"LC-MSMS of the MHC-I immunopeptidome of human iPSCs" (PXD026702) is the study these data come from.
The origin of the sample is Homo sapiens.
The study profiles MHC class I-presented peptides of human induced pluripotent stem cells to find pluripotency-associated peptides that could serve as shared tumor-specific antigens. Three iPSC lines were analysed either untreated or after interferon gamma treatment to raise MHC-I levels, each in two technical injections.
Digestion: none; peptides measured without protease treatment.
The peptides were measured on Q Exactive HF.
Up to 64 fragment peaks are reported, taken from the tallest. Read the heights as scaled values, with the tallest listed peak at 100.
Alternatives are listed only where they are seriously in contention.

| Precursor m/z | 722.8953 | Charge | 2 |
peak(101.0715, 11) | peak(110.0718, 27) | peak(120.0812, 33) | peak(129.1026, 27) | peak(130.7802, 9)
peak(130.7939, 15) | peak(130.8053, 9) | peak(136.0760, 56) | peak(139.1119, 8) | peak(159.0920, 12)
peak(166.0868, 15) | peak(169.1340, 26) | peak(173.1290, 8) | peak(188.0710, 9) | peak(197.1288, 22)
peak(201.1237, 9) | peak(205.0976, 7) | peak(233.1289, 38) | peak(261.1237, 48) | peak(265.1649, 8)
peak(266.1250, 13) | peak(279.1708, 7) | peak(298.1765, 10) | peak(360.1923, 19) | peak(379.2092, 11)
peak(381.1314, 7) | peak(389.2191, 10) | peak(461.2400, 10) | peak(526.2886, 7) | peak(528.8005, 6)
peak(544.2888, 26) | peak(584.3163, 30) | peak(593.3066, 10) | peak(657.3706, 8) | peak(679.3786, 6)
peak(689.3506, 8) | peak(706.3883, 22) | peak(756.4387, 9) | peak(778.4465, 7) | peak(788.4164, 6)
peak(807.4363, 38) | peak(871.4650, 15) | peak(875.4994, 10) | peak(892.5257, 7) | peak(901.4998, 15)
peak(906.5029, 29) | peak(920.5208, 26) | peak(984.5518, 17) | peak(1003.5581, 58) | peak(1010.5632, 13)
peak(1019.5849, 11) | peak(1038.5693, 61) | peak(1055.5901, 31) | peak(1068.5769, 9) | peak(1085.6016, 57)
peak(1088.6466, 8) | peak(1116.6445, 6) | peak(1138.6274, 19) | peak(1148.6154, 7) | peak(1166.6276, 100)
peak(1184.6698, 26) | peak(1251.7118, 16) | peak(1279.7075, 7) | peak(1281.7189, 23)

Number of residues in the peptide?
The peptide is 12 residues long.

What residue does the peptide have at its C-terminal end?
Phenylalanine [F].

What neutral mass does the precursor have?
Neutral mass: 1443.776 Da; formula: (m/z − 1.00728) × 2.

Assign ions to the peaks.
* 1166.63 = b10+
* 1038.57 = b9+
* 1085.60 = y9+
* 136.08 = Imm-Y
* 261.12 = b2+
* 233.13 = a2+
* 120.08 = Imm-F
* 110.07 = Imm-H
* 544.29 = y4+
* 1184.67 = y10+
* 169.13 = internal PV-CO
* 1281.72 = y11+
* 197.13 = internal PV
* 1138.63 = a10+
* 360.19 = b3+
* 984.55 = y8+
* 1251.71 = a11+
* 166.09 = y1+
* 901.50 = b8+
* 871.47 = y7+
* 1010.56 = a9+
* 266.13 = internal HQ
* 379.21 = internal LHQ
* 101.07 = Imm-Q
* 461.24 = b4+
* 298.18 = internal PVT
* 389.22 = y3-H2O+
* 756.44 = y6+
* 1068.58 = y9-NH3+
* 201.12 = internal VT
* 689.35 = b6+
* 173.13 = internal VT-CO
* 657.37 = y5+
* 1279.71 = b11+
* 279.17 = y2+
* 1148.62 = b10-H2O+
* 526.29 = internal PVTLD
* 788.42 = b7+

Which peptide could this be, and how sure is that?
YPVTLDVLHQIF
Confidence in the match: 99%
Next best: -

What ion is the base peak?
The peak at m/z 1166.6276 is the ion b10+, which here means the first 10 residues (YPVTLDVLHQ), charge 1+.

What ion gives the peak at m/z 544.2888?
m/z 544.2888 is assigned as y4+, that is, the last 4 residues (HQIF), charge 1+.

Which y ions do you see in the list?
y1, y2, y4, y5, y6, y7, y8, y9, y10 and y11.

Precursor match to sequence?
The calculated m/z comes out at 722.8954, for an error of -0.1 ppm.